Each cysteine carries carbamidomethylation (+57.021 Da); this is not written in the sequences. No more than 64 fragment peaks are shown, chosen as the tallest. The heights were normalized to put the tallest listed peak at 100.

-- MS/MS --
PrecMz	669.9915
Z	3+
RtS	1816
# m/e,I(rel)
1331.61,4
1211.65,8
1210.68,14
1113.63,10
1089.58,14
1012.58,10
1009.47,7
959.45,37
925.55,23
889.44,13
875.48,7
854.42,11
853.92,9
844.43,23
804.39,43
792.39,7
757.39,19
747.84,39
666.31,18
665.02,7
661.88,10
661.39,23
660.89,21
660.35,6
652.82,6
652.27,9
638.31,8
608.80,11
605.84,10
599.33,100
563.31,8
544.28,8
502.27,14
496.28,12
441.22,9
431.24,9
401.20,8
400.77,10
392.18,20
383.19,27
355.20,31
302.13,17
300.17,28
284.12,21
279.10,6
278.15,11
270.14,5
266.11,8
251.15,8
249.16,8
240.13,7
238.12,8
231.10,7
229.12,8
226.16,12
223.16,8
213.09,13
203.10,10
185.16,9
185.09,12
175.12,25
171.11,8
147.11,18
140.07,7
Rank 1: ETAVLYDEKDSSAPAQQR [very high, 99%]
Modified residues: none; Monoisotopic mass: 2006.9545 Da; Precursor error: -0.9 ppm; Intensity explained: 60%; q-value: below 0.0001; Organism: Nasonia vitripennis
Assigned peaks:
- int(AV), 171.11
- y1, 175.12
- a2, 203.10
- b2-H2O, 213.09
- b2, 231.10
- int(APA), 240.13
- int(YD), 279.10
- b3-H2O, 284.12
- y5++, 300.17
- b3, 302.13
- b4-H2O, 383.19
- int(LYD), 392.18
- b4, 401.20
- y3, 431.24
- b5-H2O, 496.28
- y4, 502.27
- y10++, 544.28
- y5, 599.33
- y11++, 608.80
- y12++, 666.31
- y13++, 747.84
- y7, 757.39
- y14++, 804.39
- y8, 844.43
- y15++, 853.92
- y15++ M+1, 854.42
- y16++, 889.44
- y9, 959.45
- y12, 1331.61

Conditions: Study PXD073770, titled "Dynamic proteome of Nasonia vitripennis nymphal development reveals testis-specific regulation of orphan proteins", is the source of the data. Taxon: Nasonia vitripennis. Protease for the digest: trypsin. Instrument of acquisition: Q Exactive HF.